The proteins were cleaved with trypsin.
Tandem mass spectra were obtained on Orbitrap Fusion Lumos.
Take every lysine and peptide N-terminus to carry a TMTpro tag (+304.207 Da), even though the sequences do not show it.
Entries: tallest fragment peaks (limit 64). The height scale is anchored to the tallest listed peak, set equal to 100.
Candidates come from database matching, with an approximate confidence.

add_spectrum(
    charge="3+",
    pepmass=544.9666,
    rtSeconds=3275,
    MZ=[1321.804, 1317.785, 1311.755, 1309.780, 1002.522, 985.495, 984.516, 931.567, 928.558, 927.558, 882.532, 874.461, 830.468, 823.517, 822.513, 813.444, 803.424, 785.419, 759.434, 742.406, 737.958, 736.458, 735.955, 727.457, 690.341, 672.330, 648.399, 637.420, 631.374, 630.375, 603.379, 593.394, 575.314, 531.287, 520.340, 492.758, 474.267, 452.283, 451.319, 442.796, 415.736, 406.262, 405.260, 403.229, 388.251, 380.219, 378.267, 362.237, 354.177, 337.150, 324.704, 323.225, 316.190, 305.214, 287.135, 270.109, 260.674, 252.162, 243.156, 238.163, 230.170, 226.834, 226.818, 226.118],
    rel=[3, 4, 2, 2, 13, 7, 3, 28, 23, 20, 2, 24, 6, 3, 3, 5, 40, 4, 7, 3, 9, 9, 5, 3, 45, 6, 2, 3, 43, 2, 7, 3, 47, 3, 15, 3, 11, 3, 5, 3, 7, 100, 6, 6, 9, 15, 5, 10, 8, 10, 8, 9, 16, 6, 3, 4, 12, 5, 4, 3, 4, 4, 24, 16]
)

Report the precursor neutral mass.
Mass (neutral) 1631.878 Da, computed as (m/z − 1.00728) × 3.

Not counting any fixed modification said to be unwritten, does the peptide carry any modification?
No modification to report.

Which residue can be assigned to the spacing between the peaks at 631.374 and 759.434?
The gap comes to 128.060. The residue that fits is glutamine (Q), residue mass 128.059.

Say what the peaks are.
[(403.229, "y3+"), (474.267, "y4+"), (575.314, "y5+"), (690.341, "y6+"), (803.424, "y7+"), (874.461, "y8+"), (1002.522, "y9+"), (406.262, "b1+"), (631.374, "b3+"), (759.434, "b4+"), (830.468, "b5+"), (287.135, "y2-NH3+"), (672.330, "y6-H2O+"), (785.419, "y7-H2O+"), (984.516, "y9-H2O+"), (985.495, "y9-NH3+"), (492.758, "y9-H2O++"), (742.406, "b4-NH3+"), (813.444, "b5-NH3+"), (378.267, "a1+"), (603.379, "a3+"), (226.118, "PQ internal"), (354.177, "PQQ internal"), (305.214, "cleaved tag")]

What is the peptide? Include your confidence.
TPQQALDTAVER
Confidence: 0.99